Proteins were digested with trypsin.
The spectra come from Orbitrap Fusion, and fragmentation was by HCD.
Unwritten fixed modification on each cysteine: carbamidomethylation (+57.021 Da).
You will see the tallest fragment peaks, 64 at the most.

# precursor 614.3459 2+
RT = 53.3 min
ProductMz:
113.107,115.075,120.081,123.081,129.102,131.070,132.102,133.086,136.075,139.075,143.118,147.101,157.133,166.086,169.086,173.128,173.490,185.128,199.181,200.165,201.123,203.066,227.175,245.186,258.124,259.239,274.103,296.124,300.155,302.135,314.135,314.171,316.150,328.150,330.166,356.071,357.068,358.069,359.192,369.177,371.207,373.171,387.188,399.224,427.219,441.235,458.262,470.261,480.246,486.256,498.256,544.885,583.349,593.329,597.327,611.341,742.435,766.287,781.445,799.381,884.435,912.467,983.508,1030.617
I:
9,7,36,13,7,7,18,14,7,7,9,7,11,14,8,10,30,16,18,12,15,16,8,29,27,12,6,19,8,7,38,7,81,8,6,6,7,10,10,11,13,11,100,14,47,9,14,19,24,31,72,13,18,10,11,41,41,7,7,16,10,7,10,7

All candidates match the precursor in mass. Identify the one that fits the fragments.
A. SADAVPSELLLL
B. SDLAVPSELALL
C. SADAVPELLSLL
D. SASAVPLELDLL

B, SDLAVPSELALL. Count of matched b and y ions: 4 for A, 10 for B, 4 for C and 3 for D.

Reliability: very high
Annotation:
387.188 b(4)
316.150 b(3)
498.256 internal PSELA
427.219 internal PSEL
742.435 y(7)
611.341 internal PSELAL
314.135 internal PSE
486.256 b(5)
245.186 y(2)
296.124 internal PSE-H2O
132.102 y(1)
203.066 b(2)
799.381 b(8)
399.224 internal DLAV
458.262 a(5)
369.177 b(4)-H2O
983.508 b(10)
359.192 a(4)
300.155 internal DLA
227.175 y(2)-H2O
314.171 internal ELA
912.467 b(9)
330.166 internal SEL